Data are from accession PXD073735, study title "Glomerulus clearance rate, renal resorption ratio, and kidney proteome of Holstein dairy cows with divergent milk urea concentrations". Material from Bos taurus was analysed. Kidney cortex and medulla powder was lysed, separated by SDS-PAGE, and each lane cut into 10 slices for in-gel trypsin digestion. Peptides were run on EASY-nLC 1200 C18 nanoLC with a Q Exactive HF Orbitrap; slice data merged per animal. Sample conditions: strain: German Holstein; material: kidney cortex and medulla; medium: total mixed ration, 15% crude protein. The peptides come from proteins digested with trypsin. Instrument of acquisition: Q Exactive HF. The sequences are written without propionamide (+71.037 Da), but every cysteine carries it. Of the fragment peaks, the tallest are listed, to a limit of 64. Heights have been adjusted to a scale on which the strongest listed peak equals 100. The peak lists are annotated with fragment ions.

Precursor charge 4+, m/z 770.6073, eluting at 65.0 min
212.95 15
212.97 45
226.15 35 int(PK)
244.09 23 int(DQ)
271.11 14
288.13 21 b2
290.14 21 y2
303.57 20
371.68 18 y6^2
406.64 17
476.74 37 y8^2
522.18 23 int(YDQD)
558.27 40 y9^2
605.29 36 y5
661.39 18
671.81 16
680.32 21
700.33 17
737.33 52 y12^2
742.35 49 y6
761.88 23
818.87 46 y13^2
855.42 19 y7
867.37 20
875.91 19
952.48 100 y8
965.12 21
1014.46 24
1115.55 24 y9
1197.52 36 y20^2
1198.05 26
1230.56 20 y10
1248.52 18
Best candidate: WTTAPKPTMADELYDQDYPIHSVEDR via the M+1 peak
Confidence in the match: good
Competing matches: none in contention
Theoretical neutral mass: 3077.4077 Da; Observed mass: 3078.400 Da (M+1 peak); Order not shown by the fragments: W1-T2, T3-K6, P7-L13, D15-Q16, S22-E24, D25-R26